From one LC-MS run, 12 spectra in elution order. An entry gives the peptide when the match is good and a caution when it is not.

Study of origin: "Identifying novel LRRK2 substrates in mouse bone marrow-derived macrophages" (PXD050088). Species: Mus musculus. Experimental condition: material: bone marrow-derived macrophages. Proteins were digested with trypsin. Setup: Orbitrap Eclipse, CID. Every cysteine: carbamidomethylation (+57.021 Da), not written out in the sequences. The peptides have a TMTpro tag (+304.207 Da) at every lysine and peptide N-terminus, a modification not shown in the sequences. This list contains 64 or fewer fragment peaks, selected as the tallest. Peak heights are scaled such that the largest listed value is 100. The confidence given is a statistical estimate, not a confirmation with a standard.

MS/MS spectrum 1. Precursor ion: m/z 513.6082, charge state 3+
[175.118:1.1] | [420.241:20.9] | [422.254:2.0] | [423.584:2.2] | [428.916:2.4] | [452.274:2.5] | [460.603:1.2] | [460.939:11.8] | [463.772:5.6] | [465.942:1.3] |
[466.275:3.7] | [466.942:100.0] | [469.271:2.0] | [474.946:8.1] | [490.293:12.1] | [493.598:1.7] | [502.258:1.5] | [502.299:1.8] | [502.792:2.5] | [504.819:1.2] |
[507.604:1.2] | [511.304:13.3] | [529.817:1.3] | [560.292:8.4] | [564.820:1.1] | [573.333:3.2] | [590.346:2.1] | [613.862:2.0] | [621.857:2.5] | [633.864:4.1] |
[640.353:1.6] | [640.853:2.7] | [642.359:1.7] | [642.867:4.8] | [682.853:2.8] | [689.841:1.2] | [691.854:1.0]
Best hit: DGLPRT[Phospho]PSRR, probability 0.85; or DGLPRTPS[Phospho]RR, probability 0.10
Modified residues: phosphorylation on T6
Molecular formula: C55[13C]7H109N20[15N]2O21P
Organism: Mus musculus
Identified fragments for the leading candidate: 175.118 [y1]; 560.292 [y9^2]; 420.241 [b1]; 590.346 [b3]; 422.254 [b5^2]; 682.853 [b9^2]; 511.304 [y9-H3PO4^2]; 463.772 [b6-H3PO4^2]; 633.864 [b9-H3PO4^2]; 507.604 [p-H2O^3]

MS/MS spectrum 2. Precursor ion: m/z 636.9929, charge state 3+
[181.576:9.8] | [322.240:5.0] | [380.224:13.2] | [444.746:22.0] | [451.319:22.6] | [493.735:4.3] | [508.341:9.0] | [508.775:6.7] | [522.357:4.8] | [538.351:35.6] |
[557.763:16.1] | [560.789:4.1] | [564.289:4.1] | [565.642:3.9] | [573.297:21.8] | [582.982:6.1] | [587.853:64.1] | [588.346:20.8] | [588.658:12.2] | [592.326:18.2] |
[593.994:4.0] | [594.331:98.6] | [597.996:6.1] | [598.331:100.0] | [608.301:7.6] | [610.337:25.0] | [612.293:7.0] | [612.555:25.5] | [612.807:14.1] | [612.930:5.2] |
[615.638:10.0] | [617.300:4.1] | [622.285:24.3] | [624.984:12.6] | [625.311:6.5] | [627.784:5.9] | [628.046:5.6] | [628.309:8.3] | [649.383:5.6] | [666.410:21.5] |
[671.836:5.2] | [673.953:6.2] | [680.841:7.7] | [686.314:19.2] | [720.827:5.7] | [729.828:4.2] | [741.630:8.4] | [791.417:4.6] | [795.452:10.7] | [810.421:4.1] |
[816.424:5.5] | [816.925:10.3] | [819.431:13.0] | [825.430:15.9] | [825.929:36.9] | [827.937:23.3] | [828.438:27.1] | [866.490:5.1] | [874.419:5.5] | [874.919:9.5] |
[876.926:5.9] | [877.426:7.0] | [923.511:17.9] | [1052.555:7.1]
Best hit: ARASS[Phospho]EGAEQSK, probability 0.75; or ARAS[Phospho]SEGAEQSK, probability 0.25
Organism: Mus musculus
Identified fragments for the leading candidate: 451.319 [y1]; 538.351 [y2]; 666.410 [y3]; 795.452 [y4]; 866.490 [y5]; 923.511 [y6]; 1052.555 [y7]; 493.735 [b6^2]; 557.763 [b8^2]; 622.285 [b9^2]; 686.314 [b10^2]; 729.828 [b11^2]; 649.383 [y3-NH3]; 380.224 [b5-H3PO4^2]; 444.746 [b6-H3PO4^2]; 508.775 [b8-H3PO4^2]; 573.297 [b9-H3PO4^2]; 680.841 [b11-H3PO4^2]; 720.827 [b11-H2O^2]

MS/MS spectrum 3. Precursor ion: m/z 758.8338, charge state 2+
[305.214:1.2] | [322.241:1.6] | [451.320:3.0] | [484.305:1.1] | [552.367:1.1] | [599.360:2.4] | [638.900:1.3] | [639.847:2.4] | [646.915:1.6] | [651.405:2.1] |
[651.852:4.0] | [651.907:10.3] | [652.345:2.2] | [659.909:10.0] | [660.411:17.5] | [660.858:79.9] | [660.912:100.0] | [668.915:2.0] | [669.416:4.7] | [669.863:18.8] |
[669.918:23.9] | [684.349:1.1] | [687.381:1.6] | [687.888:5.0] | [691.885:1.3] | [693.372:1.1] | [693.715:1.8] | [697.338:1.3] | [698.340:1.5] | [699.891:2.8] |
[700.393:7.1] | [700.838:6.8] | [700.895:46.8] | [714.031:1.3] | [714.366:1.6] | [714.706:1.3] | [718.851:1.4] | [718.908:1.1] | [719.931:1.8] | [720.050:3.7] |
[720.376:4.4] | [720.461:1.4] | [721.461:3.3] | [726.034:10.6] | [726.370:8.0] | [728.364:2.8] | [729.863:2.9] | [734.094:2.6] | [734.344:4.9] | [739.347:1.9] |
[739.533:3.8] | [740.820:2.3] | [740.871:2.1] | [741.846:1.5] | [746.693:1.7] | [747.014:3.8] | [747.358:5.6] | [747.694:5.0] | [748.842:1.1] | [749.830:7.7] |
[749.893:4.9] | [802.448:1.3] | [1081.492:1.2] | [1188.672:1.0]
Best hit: RS[Phospho]QGSS[Phospho]QFR, probability 0.50; or another sequence or form, probability 0.50
Identified fragments: 739.347 [b3-NH3]; 802.448 [b5-H3PO4]; 728.364 [a3]; 749.830 [p-H2O^2]; 305.214 [cleaved tag]

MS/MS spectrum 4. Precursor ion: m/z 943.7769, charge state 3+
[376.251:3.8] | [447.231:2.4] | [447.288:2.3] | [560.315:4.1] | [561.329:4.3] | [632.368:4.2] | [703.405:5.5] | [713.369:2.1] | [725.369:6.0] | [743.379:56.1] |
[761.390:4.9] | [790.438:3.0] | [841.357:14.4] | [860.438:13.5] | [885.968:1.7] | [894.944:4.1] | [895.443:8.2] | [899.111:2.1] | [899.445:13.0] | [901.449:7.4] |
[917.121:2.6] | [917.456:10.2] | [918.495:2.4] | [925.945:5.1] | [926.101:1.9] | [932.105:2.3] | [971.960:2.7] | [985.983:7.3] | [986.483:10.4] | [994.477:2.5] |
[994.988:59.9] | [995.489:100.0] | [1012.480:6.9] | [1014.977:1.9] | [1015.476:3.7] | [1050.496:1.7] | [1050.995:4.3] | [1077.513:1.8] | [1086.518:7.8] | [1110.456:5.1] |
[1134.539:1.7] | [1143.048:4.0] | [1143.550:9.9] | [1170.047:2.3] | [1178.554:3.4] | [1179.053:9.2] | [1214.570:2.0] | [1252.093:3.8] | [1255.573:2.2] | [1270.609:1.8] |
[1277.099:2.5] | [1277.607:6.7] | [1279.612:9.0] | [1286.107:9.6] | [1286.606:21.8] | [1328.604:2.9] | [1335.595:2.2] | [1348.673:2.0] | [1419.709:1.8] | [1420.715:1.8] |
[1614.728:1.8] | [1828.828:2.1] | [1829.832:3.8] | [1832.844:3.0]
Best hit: AANAASGAGGSSAAAGSRPGDGGS[Phospho]LGSGAR, probability 0.90
Modified residues: phosphorylation on S24
Molecular formula: C102[13C]7H183N38[15N]2O46P
Organism: Mus musculus
Identified fragments: 447.231 [y5]; 560.315 [y6]; 841.357 [y9]; 1110.456 [y12]; 376.251 [b1]; 447.288 [b2]; 561.329 [b3]; 632.368 [b4]; 703.405 [b5]; 790.438 [b6]; 918.495 [b8]; 1348.673 [b14]; 1419.709 [b15]; 860.438 [b18^2]; 994.988 [b21^2]; 743.379 [y9-H3PO4]; 1012.480 [y12-H3PO4]; 1050.496 [y26-H3PO4^2]; 1178.554 [y29-H3PO4^2]; 985.983 [b21-H2O^2]; 986.483 [b21-NH3^2]; 1014.977 [b22-NH3^2]; 1086.518 [b24-H3PO4^2]; 1255.573 [b27-NH3^2]; 995.489 [b21^2 isotope]; 1015.476 [b22-NH3^2 isotope]; 1050.995 [y26-H3PO4^2 isotope]; 1179.053 [y29-H3PO4^2 isotope]; 1420.715 [b15 isotope]

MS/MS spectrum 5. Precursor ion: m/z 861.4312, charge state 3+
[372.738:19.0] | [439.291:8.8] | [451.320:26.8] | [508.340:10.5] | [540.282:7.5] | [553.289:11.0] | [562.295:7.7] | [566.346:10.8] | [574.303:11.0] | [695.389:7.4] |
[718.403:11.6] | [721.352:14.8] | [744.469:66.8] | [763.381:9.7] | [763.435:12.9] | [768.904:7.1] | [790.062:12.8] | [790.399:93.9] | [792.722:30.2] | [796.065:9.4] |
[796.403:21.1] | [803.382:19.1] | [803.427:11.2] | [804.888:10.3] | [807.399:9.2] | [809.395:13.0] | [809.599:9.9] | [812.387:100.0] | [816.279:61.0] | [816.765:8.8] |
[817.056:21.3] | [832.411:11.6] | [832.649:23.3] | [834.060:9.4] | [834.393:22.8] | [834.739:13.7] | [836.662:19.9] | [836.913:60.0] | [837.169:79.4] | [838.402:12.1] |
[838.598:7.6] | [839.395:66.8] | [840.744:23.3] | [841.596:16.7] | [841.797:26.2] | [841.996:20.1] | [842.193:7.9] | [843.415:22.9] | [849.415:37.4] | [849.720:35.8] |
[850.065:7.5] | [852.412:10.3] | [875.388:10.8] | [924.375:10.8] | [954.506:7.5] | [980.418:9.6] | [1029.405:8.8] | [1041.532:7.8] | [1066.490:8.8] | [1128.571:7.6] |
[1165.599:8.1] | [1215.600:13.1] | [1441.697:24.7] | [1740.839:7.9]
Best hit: SRLT[Phospho]PTTPESSSTGTEDK, probability 0.80; or S[Phospho]RLTPTTPESSSTGTEDK, probability 0.15
Organism: Mus musculus
Identified fragments for the leading candidate: 451.320 [y1]; 566.346 [y2]; 695.389 [y3]; 954.506 [y6]; 1041.532 [y7]; 1128.571 [y8]; 1215.600 [y9]; 1441.697 [y11]; 721.352 [y11^2]; 1740.839 [y14]; 1066.490 [b17^2]; 744.469 [b4-H3PO4]; 372.738 [b4-H3PO4^2]; 562.295 [b7-H2O^2]

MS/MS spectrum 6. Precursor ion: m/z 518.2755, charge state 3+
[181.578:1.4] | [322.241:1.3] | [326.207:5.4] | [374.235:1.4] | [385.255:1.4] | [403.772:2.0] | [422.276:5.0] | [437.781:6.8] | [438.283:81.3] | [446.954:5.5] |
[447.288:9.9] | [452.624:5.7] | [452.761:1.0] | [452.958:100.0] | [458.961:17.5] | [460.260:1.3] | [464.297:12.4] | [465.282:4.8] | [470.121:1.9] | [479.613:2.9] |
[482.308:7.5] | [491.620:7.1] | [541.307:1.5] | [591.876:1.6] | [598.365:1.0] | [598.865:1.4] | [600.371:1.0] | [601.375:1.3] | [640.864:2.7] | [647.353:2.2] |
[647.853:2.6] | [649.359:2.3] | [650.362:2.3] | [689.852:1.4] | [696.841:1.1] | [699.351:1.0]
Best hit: S[Phospho]KS[Phospho]PPLR, probability 0.90
Modified residues: phosphorylation on S1 and phosphorylation on S3
Molecular formula: C50[13C]14H113N13[15N]4O22P2
Identified fragments: 385.255 [y3]; 482.308 [y4]; 541.307 [y6^2]; 452.761 [b2^2]; 689.852 [b6^2]; 464.297 [y4-H2O]; 465.282 [y4-NH3]; 403.772 [b2-H3PO4^2]; 640.864 [b6-H3PO4^2]

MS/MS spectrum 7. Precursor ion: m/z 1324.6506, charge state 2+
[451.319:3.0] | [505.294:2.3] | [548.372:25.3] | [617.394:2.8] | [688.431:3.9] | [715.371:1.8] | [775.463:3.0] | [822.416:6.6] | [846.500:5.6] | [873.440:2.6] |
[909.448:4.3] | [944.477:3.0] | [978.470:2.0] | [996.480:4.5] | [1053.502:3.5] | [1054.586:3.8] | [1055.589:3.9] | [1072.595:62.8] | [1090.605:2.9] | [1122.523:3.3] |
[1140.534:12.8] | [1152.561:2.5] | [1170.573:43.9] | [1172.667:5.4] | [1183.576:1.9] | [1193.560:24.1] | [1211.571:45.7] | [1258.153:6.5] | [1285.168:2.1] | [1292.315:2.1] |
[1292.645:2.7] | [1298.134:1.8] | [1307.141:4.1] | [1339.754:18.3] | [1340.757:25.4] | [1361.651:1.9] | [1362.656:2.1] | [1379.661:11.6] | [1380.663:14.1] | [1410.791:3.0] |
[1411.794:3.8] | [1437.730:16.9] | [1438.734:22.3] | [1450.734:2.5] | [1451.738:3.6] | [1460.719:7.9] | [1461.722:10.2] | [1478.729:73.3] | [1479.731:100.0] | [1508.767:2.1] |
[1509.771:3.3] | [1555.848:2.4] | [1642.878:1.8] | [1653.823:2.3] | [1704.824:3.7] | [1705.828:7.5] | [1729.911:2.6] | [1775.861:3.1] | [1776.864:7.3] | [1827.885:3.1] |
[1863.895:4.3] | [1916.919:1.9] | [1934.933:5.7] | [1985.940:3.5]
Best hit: AETSESSGSAPAVPEASAS[Phospho]PK, probability 0.99
Modified residues: phosphorylation on S19
Molecular formula: C96[13C]14H181N24[15N]4O44P
Organism: Mus musculus
Identified fragments: 451.319 [y1]; 548.372 [y2]; 715.371 [y3]; 873.440 [y5]; 944.477 [y6]; 1170.573 [y8]; 1437.730 [y11]; 1508.767 [y12]; 978.470 [y17^2]; 505.294 [b2]; 822.416 [b5]; 909.448 [b6]; 996.480 [b7]; 1053.502 [b8]; 1140.534 [b9]; 1211.571 [b10]; 1379.661 [b12]; 1478.729 [b13]; 1704.824 [b15]; 1775.861 [b16]; 617.394 [y3-H3PO4]; 688.431 [y4-H3PO4]; 775.463 [y5-H3PO4]; 846.500 [y6-H3PO4]; 1072.595 [y8-H3PO4]; 1152.561 [y8-H2O]; 1339.754 [y11-H3PO4]; 1410.791 [y12-H3PO4]; 1122.523 [b9-H2O]; 1193.560 [b10-H2O]; 1361.651 [b12-H2O]; 1460.719 [b13-H2O]; 1183.576 [a10]; 1450.734 [a13]; 1340.757 [y11-H3PO4 isotope]; 1362.656 [b12-H2O isotope]; 1380.663 [b12 isotope]; 1411.794 [y12-H3PO4 isotope]; 1438.734 [y11 isotope]; 1451.738 [a13 isotope]; 1461.722 [b13-H2O isotope]; 1479.731 [b13 isotope]; 1509.771 [y12 isotope]; 1705.828 [b15 isotope]

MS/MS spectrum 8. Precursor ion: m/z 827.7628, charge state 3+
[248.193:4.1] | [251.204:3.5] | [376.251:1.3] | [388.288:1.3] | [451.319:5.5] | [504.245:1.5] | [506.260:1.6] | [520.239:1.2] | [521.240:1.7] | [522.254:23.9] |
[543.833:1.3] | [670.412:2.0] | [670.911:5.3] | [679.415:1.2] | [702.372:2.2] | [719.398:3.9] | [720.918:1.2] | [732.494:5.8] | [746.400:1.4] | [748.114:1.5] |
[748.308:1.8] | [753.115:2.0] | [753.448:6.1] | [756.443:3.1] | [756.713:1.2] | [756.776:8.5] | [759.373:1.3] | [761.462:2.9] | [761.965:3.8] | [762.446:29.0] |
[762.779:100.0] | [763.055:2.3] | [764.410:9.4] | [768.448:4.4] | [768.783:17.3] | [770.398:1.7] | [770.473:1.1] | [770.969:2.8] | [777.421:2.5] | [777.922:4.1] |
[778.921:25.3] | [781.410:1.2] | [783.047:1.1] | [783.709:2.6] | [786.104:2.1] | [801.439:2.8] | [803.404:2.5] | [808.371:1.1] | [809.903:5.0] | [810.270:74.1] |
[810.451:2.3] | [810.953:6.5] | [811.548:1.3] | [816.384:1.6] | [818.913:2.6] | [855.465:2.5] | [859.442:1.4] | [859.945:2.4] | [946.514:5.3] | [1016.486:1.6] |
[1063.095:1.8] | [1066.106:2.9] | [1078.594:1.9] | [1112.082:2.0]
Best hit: ASVSDLS[Phospho]PRERS[Phospho]PALK, probability 0.90
Modified residues: phosphorylation on S7 and phosphorylation on S12
Molecular formula: C88[13C]14H177N25[15N]4O37P2
Organism: Mus musculus
Identified fragments: 451.319 [y1]; 732.494 [y4]; 719.398 [y9^2]; 859.442 [y11^2]; 376.251 [b1]; 764.410 [b5]; 543.833 [y7-H3PO4^2]; 670.412 [y9-H3PO4^2]; 810.451 [y11-H3PO4^2]; 746.400 [b5-H2O]; 946.514 [b7-H3PO4]; 859.945 [y11^2 isotope]

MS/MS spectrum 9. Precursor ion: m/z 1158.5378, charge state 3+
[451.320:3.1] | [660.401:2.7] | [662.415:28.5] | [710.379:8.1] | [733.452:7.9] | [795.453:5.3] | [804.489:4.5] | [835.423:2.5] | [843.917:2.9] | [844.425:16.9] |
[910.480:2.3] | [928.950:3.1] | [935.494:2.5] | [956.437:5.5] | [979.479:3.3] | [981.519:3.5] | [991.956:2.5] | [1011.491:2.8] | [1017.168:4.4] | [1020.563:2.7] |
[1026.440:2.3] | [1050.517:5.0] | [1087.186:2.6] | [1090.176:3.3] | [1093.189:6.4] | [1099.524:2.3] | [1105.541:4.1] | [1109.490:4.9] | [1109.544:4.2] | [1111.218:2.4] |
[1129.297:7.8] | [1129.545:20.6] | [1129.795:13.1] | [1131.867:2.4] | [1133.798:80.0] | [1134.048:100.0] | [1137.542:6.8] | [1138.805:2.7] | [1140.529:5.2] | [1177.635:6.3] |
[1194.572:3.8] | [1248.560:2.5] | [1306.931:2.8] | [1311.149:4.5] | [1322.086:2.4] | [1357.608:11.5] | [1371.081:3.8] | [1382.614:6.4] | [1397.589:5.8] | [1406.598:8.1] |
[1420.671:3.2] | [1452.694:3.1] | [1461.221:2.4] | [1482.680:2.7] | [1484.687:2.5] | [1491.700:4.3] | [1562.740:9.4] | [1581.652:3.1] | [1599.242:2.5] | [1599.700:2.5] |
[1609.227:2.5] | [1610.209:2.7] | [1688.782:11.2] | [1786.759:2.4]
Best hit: GSFNPGDASGPEAAGS[Phospho]PPEEGGTSEAAPNK, probability 0.90
Modified residues: phosphorylation on S16
Molecular formula: C131[13C]14H224N35[15N]4O57P
Organism: Mus musculus
Identified fragments: 451.320 [y1]; 662.415 [y3]; 733.452 [y4]; 804.489 [y5]; 1020.563 [y7]; 844.425 [y14^2]; 956.437 [y16^2]; 991.956 [y17^2]; 1140.529 [y20^2]; 1382.614 [y26^2]; 710.379 [b4]; 979.479 [b7]; 1050.517 [b8]; 1137.542 [b9]; 1194.572 [b10]; 1420.671 [b12]; 1491.700 [b13]; 1562.740 [b14]; 1786.759 [b16]; 835.423 [y14-H2O^2]; 1688.782 [b16-H3PO4]

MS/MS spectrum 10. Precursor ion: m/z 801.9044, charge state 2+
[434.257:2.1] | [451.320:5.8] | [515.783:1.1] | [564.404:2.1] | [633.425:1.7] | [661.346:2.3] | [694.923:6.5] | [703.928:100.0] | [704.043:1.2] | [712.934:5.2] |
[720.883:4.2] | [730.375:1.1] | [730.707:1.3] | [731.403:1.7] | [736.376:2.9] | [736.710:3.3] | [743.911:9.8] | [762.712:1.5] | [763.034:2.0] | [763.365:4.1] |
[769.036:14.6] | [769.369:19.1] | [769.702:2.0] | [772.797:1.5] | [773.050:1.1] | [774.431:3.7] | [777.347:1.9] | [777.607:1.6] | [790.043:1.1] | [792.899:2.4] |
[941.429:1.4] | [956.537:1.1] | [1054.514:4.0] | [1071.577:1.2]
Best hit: ETGS[Phospho]LS[Phospho]LK, probability 0.50; or ET[Phospho]GSLS[Phospho]LK, probability 0.40
Organism: Mus musculus
Identified fragments for the leading candidate: 451.320 [y1]; 564.404 [y2]; 731.403 [y3]; 434.257 [b1]; 633.425 [y3-H3PO4]; 1071.577 [y7-H3PO4]; 661.346 [b4-H3PO4]; 774.431 [b5-H3PO4]; 941.429 [b6-H3PO4]; 1054.514 [b7-H3PO4]; 792.899 [p-H2O^2]

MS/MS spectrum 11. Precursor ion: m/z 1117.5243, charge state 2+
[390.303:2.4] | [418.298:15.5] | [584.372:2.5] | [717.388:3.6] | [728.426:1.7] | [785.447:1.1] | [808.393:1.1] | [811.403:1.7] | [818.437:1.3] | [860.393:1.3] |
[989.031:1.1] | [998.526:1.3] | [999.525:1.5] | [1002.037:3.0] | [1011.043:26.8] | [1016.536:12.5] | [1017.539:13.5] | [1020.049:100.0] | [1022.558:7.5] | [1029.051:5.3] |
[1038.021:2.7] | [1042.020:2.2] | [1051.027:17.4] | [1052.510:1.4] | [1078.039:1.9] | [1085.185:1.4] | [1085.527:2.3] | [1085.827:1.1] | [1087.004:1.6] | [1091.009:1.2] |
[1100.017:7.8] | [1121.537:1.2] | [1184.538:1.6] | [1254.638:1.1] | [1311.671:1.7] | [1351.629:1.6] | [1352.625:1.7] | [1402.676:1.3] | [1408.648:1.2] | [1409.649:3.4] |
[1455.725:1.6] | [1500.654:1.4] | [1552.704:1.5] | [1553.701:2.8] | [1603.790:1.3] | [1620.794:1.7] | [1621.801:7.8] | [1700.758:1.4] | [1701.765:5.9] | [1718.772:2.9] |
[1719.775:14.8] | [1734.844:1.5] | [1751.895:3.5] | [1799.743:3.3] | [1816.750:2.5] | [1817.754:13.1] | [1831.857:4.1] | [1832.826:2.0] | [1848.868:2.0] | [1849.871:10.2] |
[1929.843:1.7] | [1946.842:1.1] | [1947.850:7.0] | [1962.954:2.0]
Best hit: LPS[Phospho]GSGPAS[Phospho]PTTGSAVDIR, probability 0.85; or another sequence or form, probability 0.15
Modified residues: phosphorylation on S3 and phosphorylation on S9
Molecular formula: C82[13C]7H151N23[15N]2O37P2
Organism: Mus musculus
Identified fragments: 717.388 [y7]; 818.437 [y8]; 1016.536 [y10]; 1351.629 [y13]; 1408.648 [y14]; 1552.704 [y16]; 1816.750 [y18]; 418.298 [b1]; 1946.842 [b17]; 998.526 [y10-H2O]; 1718.772 [y18-H3PO4]; 584.372 [b3-H3PO4]; 728.426 [b5-H3PO4]; 808.393 [b5-H2O]; 785.447 [b6-H3PO4]; 1848.868 [b17-H3PO4]; 390.303 [a1]; 999.525 [y10-H2O isotope]; 1017.539 [y10 isotope]; 1352.625 [y13 isotope]

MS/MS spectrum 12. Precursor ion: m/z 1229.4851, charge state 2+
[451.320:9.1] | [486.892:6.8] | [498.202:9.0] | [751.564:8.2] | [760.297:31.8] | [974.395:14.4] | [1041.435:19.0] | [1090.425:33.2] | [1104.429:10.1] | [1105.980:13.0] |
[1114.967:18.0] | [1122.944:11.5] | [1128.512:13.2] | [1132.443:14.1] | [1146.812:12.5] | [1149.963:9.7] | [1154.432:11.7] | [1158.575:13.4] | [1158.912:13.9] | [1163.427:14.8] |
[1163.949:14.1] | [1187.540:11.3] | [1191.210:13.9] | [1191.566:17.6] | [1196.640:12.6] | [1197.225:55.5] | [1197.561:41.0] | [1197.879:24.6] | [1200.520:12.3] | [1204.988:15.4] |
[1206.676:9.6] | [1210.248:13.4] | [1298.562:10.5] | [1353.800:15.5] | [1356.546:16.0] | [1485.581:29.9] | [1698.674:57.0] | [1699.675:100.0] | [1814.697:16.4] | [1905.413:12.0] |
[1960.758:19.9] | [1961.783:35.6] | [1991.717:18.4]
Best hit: YFAES[Phospho]DEEEDVDFAM[Oxidation]FN, probability 0.90
Modified residues: phosphorylation on S5 and oxidation on M15
Molecular formula: C99[13C]7H146N19[15N]2O42PS
Organism: Mus musculus
Identified fragments: 498.202 [y4]; 760.297 [y6]; 974.395 [y8]; 1698.674 [b11]; 1960.758 [b13]; 1128.512 [b7-H3PO4]; 1699.675 [b11 isotope]